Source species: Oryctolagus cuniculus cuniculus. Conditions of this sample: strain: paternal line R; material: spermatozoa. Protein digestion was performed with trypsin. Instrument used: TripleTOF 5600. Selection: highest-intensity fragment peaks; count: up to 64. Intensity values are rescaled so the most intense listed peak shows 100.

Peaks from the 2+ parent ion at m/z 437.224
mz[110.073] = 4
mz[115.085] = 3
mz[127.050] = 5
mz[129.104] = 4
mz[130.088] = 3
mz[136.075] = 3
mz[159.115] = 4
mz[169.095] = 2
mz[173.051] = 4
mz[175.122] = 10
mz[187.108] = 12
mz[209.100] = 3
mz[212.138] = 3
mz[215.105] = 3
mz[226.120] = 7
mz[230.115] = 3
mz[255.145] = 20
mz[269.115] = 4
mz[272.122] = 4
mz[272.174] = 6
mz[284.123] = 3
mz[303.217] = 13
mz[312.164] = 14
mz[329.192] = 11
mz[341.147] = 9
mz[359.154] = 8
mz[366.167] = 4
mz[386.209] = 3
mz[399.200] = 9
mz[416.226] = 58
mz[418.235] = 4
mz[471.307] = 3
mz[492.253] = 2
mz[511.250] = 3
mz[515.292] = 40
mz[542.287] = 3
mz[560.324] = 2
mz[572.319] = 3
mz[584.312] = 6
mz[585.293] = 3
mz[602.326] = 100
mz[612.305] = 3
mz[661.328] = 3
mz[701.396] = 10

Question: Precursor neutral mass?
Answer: Mass (neutral) 872.433 Da, computed as (m/z − 1.00728) × 2.

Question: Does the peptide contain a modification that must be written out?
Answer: The answer is no.

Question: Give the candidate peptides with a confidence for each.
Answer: GDVSVSGPR (0.99)

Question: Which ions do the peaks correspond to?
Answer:
int. VS-H2O 169.095
y1 175.122
int. VS 187.108
y2-NH3 255.145
b3 272.122
y2 272.174
y3-NH3 312.164
y3 329.192
b4-H2O 341.147
b4 359.154
y4-NH3 399.200
y4 416.226
y5 515.292
y6-H2O 584.312
y6-NH3 585.293
y6 602.326
y7 701.396